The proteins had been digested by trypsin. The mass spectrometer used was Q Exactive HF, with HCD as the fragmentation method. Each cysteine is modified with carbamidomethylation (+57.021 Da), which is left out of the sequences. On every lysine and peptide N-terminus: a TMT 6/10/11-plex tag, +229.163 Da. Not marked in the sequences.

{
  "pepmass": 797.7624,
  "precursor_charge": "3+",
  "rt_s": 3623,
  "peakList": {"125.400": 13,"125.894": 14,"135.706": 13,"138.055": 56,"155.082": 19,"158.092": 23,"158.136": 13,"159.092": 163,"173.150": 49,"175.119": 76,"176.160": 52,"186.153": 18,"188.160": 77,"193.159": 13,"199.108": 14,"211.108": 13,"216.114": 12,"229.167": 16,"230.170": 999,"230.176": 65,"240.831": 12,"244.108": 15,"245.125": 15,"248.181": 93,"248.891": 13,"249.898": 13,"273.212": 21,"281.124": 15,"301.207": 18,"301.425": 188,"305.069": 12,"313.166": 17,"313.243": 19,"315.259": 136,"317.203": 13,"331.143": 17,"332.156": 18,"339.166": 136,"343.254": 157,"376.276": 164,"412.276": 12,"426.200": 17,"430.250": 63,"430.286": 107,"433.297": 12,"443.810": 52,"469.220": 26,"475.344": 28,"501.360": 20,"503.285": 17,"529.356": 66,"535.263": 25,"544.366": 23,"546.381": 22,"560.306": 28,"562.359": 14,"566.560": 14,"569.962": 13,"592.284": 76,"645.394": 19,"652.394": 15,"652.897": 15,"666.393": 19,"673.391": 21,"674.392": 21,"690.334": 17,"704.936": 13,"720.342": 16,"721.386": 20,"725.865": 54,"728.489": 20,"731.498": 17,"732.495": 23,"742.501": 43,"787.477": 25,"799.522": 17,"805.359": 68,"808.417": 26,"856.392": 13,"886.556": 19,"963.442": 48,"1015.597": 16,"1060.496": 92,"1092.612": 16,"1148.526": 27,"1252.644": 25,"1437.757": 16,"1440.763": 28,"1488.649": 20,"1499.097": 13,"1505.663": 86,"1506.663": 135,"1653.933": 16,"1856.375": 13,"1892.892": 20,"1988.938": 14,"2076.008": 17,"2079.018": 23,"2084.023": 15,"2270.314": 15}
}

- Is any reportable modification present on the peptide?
  No, none to report.

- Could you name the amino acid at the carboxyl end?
  R, that is, arginine.

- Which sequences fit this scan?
  ISVKPTCSPGWQGWSSR (prob. 99%)

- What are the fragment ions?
  158.092 y1-NH3; 159.092 immonium W; 175.119 y1; 230.170 tag ion; 245.125 y2-NH3; 315.259 a1; 331.143 int(GWS); 332.156 y3-NH3; 343.254 b1; 412.276 b2-H2O; 430.286 b2; 443.810 b4++; 469.220 int(PGWQ); 501.360 a3; 529.356 b3; 535.263 y4; 544.366 int(SVK); 592.284 y5; 666.393 b8++; 720.342 y6; 963.442 y8; 1060.496 y9; 1505.663 y13; 1506.663 y13 isotope; 1653.933 b11-H2O

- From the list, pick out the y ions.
  y1, y4, y5, y6, y8, y9 and y13.

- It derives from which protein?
  Calsyntenin-1 (Clstn1, Q9EPL2), residues 255 to 271.